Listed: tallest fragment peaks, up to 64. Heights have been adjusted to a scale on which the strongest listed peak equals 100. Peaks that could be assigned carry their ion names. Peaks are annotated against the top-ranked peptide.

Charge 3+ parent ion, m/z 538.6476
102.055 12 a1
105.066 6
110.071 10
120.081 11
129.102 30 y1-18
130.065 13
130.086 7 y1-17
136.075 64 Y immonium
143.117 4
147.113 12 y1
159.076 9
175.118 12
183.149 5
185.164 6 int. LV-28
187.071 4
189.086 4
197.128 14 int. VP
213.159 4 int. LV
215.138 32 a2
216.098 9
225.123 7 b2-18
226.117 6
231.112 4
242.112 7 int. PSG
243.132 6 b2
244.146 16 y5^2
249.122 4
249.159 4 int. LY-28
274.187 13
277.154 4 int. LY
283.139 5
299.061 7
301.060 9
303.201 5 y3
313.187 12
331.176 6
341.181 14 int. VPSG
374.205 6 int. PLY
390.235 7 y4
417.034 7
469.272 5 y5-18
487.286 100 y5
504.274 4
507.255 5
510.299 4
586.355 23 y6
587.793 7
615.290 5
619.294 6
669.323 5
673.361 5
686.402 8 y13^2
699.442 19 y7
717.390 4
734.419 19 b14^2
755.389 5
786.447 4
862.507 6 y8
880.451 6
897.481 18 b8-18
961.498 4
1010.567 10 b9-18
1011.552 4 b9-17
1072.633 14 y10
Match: ELGNKPLYLVPSGVK
P(correct): 0.99
Modifications: none
Error: +1.3 ppm
Share of listed intensity explained: 68%
Backbone bonds with an ion: 9 of 14
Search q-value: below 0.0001
From protein: Metallo-beta-lactamase domain-containing protein (AXG93_223s1030, A0A176W5F7)
Location: 92-106
Organism: Marchantia polymorpha

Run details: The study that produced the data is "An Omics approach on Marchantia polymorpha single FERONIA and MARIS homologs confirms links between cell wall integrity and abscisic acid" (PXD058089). Species of origin: Marchantia polymorpha. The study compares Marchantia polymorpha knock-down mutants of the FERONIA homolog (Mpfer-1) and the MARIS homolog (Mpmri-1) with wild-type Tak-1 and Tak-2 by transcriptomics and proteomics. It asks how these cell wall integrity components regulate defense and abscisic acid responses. Recorded for this sample: run type: fraction series; material: thallus with rhizoids; pooled conditions: Tak-1, Tak-2, Mpfer-1, Mpmri-1; extract: strong cation exchange fractionation; fraction: SCX fraction 8. Cleavage enzyme: trypsin. For these measurements the instrument was Q Exactive Plus and fragmentation was done by HCD.